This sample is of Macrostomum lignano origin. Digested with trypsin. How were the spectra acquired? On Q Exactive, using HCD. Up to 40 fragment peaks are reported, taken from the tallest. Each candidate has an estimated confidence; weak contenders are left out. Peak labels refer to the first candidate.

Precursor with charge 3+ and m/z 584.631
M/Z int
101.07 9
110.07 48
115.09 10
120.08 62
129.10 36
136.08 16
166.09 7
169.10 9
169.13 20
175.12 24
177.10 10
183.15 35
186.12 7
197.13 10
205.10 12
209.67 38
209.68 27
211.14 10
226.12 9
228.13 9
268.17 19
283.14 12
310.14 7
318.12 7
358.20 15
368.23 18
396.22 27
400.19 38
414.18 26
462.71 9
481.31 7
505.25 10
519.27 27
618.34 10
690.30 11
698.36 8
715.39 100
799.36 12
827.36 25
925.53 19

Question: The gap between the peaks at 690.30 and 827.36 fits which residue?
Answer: They sit 137.06 apart, and that matches histidine (H) (residue mass 137.06).

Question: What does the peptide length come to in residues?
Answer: Number of residues: 15.

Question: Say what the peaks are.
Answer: 110.07 Imm-H, 120.08 Imm-F, 136.08 Imm-Y, 169.13 int PV-28, 175.12 y1, 177.10 a2, 183.15 int PL-28, 197.13 int PV, 205.10 b2, 211.14 int PL, 268.17 int PVA, 318.12 y2-17, 358.20 y6^2, 414.18 b7^2, 462.71 b8^2, 519.27 y4, 618.34 y5, 690.30 b6, 698.36 y6-17, 715.39 y6, 799.36 a7, 827.36 b7, 925.53 y8

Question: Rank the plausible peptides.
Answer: FGAHNYHPLPVALC[+57.0215]R
How sure: almost certain, 99%
Other candidates: none

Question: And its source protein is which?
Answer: ornithine aminotransferase (A0A1I8IXN2), residues 666 to 680; the same sequence is also encoded elsewhere (other genes: 5).

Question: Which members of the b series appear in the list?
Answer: b2, b6, b7 and b8.

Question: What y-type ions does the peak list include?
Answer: y1, y4, y5, y6 and y8.

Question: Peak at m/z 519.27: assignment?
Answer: m/z 519.27 is identified as y4, representing the last 4 residues (ALCR), charge 1+.